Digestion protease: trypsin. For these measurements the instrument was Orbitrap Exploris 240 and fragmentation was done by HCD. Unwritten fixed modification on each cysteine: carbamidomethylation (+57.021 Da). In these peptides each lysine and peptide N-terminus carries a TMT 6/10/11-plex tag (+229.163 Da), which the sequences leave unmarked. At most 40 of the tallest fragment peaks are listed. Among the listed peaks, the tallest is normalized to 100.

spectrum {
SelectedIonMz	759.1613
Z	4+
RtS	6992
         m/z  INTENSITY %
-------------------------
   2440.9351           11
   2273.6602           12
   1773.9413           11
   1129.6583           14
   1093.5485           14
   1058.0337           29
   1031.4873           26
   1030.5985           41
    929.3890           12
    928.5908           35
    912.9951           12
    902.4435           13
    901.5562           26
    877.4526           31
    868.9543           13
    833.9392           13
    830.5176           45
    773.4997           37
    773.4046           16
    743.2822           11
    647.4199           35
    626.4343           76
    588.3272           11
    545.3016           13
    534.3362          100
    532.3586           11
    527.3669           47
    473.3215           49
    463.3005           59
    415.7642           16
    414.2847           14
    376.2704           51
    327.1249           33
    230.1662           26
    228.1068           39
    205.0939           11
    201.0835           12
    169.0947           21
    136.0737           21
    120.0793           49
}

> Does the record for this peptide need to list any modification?
No reportable modification.

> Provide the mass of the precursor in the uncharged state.
It is 3032.616 Da, since (m/z − 1.00728) × 4 gives that value.

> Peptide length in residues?
Number of residues: 25.

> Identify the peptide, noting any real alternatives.
#1 ALIVFGAEVDTPNDFGETPALIASK 99%

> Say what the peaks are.
376.2704 = y1 +K, 463.3005 = y2 +S, 534.3362 = y3 +A, 647.4199 = y4 +I, 928.5908 = y7 +PAL, 414.2847 = b2 +AL, 527.3669 = b3 +I, 626.4343 = b4 +V, 773.4997 = b5 +F, 830.5176 = b6 +G, 901.5562 = b7 +A, 1030.5985 = b8 +E, 1129.6583 = b9 +V, 1058.0337 = y18-H2O++, 1093.5485 = y19-H2O++, 169.0947 = PA internal, 201.0835 = AE internal, 205.0939 = FG internal, 327.1249 = PND internal, 120.0793 = imm. F, 230.1662 = whole tag

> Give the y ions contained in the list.
y1, y2, y3, y4 and y7.

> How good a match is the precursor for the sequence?
Error in ppm: -10.4 (calculated m/z 759.1692).